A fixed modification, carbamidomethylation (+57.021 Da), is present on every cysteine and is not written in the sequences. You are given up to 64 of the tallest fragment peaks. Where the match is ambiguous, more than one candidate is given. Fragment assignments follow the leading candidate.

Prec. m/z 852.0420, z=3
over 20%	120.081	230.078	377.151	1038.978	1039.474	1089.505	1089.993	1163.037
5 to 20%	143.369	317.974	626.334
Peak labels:
1038.978 → y16 2+
1089.505 → y17 2+
1163.037 → y18 2+
230.078 → b2
377.151 → b3
120.081 → immonium F
1039.474 → y16 2+ iso1
Match: NDFTPEEEEEVRRENQWAFE
Confidence: 0.60
Close rivals: something else (confidence 0.40)
Neutral mass: 2553.104 Da

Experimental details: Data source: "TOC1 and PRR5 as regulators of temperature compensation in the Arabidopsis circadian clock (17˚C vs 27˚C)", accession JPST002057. Origin (species): Arabidopsis thaliana. The enzyme used for digestion was trypsin. Data were collected with HCD fragmentation on Orbitrap Exploris 480.